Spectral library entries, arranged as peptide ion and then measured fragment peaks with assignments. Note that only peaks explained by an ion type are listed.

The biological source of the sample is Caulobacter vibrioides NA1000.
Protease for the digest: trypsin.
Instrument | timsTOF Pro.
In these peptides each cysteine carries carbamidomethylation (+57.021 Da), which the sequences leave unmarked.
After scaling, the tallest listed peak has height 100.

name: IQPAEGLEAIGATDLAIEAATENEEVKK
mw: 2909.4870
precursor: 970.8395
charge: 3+
peak_list:
- [242.150, 2, "b2"]
- [298.138, 2, "internal-PAE"]
- [355.161, 2, "internal-PAEG"]
- [468.241, 2, "internal-PAEGL"]
- [539.282, 4, "b5"]
- [597.288, 3, "internal-PAEGLE"]
- [709.386, 2, "b7"]
- [746.402, 1, "y6"]
- [838.436, 2, "b8"]
- [875.445, 1, "y7"]
- [909.468, 3, "b9"]
- [944.978, 4, "y18^2"]
- [976.488, 2, "y8"]
- [1022.546, 1, "b10"]
- [1047.528, 2, "y9"]
- [1118.567, 2, "y10"]
- [1247.610, 4, "y11"]
- [1251.642, 2, "b13"]
- [1550.804, 1, "b16"]
- [1760.882, 1, "y16"]
- [1831.940, 2, "y17"]
- [1888.950, 9, "y18"]
- [2002.030, 3, "y19"]
- [2073.078, 6, "y20"]
- [2202.114, 6, "y21"]
- [2315.202, 3, "y22"]
- [2372.221, 9, "y23"]
- [2501.246, 5, "y24"]
- [2572.306, 2, "y25"]
- [2651.342, 2, "y26-H2O"]
- [2669.354, 100, "y26"]
- [2780.410, 2, "y27-NH3"]
- [2797.419, 5, "y27"]
- [2910.499, 8, "parent"]
ID confidence: firm, 99%

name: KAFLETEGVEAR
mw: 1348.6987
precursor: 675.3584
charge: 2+
peak_list:
- [229.129, 2, "y2-NH3"]
- [246.157, 2, "y2"]
- [347.203, 2, "b3"]
- [432.295, 2, "a4"]
- [460.292, 4, "b4"]
- [531.292, 3, "y5"]
- [589.331, 2, "b5"]
- [660.330, 4, "y6"]
- [761.371, 5, "y7"]
- [890.426, 10, "y8"]
- [1003.520, 10, "y9"]
- [1150.564, 4, "y10"]
- [1349.708, 100, "parent"]
ID confidence: firm, 99%

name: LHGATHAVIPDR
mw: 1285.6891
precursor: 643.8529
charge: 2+
peak_list:
- [223.155, 2, "a2"]
- [251.150, 5, "b2"]
- [308.173, 2, "b3"]
- [361.199, 1, "b4-H2O"]
- [367.173, 1, "internal-HGAT"]
- [387.198, 12, "y3"]
- [404.233, 1, "y7^2"]
- [454.753, 2, "y8^2"]
- [462.240, 1, "b5-H2O"]
- [480.260, 5, "b5"]
- [500.288, 2, "y4"]
- [578.308, 2, "y11-H2O^2"]
- [599.313, 1, "b6-H2O"]
- [599.353, 4, "y5"]
- [617.320, 3, "b6"]
- [670.394, 8, "y6"]
- [688.356, 2, "b7"]
- [787.422, 2, "b8"]
- [807.446, 6, "y7"]
- [900.503, 5, "b9"]
- [908.497, 4, "y8"]
- [979.539, 3, "y9"]
- [1036.552, 26, "y10"]
- [1173.617, 26, "y11"]
- [1286.698, 100, "parent"]
ID confidence: firm, 99%

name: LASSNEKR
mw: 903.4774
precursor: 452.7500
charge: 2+
peak_list:
- [265.138, 11, "y4-NH3^2"]
- [303.214, 13, "y2"]
- [317.164, 8, "y5^2"]
- [351.681, 9, "y6-H2O^2"]
- [360.689, 6, "y6^2"]
- [396.199, 16, "y7^2"]
- [432.258, 15, "y3"]
- [529.278, 6, "y4-NH3"]
- [546.303, 22, "y4"]
- [633.340, 17, "y5"]
- [703.344, 9, "y6-NH3"]
- [712.358, 5, "b7-H2O"]
- [720.363, 100, "y6"]
- [791.399, 31, "y7"]
ID confidence: good, 90%